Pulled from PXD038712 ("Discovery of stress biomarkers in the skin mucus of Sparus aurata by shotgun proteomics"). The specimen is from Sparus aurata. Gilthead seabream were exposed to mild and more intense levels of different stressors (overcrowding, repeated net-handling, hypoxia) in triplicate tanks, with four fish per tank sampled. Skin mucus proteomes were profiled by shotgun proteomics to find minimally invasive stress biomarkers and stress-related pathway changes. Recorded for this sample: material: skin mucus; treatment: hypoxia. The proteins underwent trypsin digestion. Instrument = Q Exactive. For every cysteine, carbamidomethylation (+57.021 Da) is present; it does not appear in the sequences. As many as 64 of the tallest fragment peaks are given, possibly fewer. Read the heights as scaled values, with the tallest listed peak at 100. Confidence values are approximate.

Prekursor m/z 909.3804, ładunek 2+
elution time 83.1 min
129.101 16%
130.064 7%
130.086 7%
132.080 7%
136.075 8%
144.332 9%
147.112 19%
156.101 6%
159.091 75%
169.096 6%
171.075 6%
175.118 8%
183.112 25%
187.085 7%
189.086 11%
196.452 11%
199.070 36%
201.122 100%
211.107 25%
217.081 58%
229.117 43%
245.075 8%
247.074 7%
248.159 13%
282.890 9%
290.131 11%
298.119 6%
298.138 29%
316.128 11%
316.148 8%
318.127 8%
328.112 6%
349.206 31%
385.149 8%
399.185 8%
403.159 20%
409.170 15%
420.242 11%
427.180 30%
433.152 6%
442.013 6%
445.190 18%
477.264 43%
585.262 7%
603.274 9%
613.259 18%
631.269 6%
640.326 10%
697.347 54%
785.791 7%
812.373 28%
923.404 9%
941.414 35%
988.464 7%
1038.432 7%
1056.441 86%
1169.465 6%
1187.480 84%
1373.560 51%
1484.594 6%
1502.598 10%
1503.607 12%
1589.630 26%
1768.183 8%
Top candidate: EVSEWMDEDGYGATTK (confident, 99%)
PTMs: none
Molecular formula: C77H112N18O31S
Monoisotopic mass: 1816.7462 Da
Precursor error: +0.0 ppm
Explained intensity: 87%
Cleavages seen: 14 of 15
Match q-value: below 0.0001
Species: Sparus aurata
Annotated peaks:
| m/z | ion |
|---|---|
| 147.11 | y1 |
| 248.16 | y2 |
| 349.21 | y3 |
| 420.24 | y4 |
| 477.26 | y5 |
| 640.33 | y6 |
| 697.35 | y7 |
| 812.37 | y8 |
| 941.41 | y9 |
| 1056.44 | y10 |
| 1187.48 | y11 |
| 1373.56 | y12 |
| 1502.60 | y13 |
| 1589.63 | y14 |
| 229.12 | b2 |
| 316.15 | b3 |
| 445.19 | b4 |
| 631.27 | b5 |
| 129.10 | y1-H2O |
| 130.09 | y1-NH3 |
| 923.40 | y9-H2O |
| 1038.43 | y10-H2O |
| 1169.47 | y11-H2O |
| 1484.59 | y13-H2O |
| 211.11 | b2-H2O |
| 298.14 | b3-H2O |
| 427.18 | b4-H2O |
| 613.26 | b5-H2O |
| 201.12 | a2 |
| 603.27 | a5 |
| 189.09 | internal-SE-CO |
| 199.07 | internal-SE-H2O |
| 217.08 | internal-SE |
| 245.08 | internal-DE |
| 247.07 | internal-MD |
| 290.13 | internal-WM-CO |
| 298.12 | internal-EW-H2O |
| 316.13 | internal-EW |
| 318.13 | internal-WM |
| 385.15 | internal-SEW-H2O |
| 403.16 | internal-SEW |
| 433.15 | internal-WMD |
| 136.08 | immonium Y |
| 159.09 | immonium W |
| 1503.61 | y13 M+1 |